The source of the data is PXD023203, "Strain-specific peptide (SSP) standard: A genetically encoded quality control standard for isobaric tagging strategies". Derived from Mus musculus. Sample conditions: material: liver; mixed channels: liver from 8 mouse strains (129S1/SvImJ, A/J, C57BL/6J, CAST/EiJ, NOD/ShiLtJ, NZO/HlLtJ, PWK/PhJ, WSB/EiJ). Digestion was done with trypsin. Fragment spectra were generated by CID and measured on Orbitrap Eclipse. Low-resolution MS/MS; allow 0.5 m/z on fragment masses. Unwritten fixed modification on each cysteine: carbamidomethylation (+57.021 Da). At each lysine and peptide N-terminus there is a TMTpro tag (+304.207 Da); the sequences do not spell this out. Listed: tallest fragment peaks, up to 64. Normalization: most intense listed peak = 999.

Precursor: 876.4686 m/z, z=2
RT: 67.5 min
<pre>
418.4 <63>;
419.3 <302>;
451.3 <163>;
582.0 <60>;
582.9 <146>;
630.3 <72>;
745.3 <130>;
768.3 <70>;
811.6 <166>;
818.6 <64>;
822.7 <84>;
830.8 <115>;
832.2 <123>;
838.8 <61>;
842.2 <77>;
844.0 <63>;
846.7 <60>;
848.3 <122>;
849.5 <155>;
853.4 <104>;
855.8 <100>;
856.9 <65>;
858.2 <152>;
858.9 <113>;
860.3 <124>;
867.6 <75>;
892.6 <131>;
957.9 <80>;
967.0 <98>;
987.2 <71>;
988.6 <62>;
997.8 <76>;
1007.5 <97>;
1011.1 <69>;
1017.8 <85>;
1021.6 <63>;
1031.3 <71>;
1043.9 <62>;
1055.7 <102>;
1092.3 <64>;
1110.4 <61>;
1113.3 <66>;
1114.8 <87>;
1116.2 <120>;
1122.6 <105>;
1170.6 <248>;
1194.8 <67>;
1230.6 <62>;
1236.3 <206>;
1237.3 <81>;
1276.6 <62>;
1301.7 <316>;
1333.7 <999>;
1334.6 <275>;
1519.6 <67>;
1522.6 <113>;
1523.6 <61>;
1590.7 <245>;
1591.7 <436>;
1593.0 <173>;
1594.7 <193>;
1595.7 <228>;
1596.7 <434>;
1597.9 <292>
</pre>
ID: NPNTEFYMK
Conf.: very high
Mods: only the fixed ones; Elemental formula: C67[13C]14H124N14[15N]4O22S
Annotated peaks: b1 419.3; y1 451.3; b3 630.3; y3 745.3; b5 860.3; p-18^2 867.6; y4 892.6; b6 1007.5; y5 1021.6; y6 1122.6; b7 1170.6; b8 1301.7; y8 1333.7; y8 M+1 1334.6